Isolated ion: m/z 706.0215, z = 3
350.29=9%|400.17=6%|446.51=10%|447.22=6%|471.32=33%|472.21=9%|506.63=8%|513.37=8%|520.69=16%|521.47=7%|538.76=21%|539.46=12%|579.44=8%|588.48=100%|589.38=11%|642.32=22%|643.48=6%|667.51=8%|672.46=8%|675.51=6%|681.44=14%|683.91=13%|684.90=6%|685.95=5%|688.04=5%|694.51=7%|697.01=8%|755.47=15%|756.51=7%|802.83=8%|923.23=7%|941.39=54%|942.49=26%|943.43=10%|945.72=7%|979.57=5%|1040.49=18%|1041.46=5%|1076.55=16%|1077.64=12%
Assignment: RLC[Carbamidomethyl]C[Carbamidomethyl]HVDVPSHIELQPR (0.99)
Modifications: carbamidomethylation on C3 and carbamidomethylation on C4 | Share of listed intensity explained: 73% | Taxon: Trypanosoma brucei | Observed mass: 2115.043 Da | Residues the ladder does not order: R1-D7, S10-H11, Q15-R17
Peaks accounted for:
400.17 → y3
471.32 → b7^2
513.37 → y4
520.69 → b8^2
538.76 → y9^2
579.44 → y10-H2O^2
588.48 → y10^2
642.32 → y5
643.48 → y5 M+1
672.46 → b11-H2O^2
681.44 → b11^2
755.47 → y6
756.51 → y6 M+1
802.83 → b13^2
941.39 → b7
942.49 → b7 M+1
979.57 → y8
1040.49 → b8
1041.46 → b8 M+1
1076.55 → y9
1077.64 → y9 M+1

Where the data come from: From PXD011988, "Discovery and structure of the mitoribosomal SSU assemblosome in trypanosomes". The sample was taken from Trypanosoma brucei brucei TREU927. Proteolysis: trypsin. Recorded on LTQ Orbitrap Elite. MS2 resolution: low (0.5 m/z tolerance).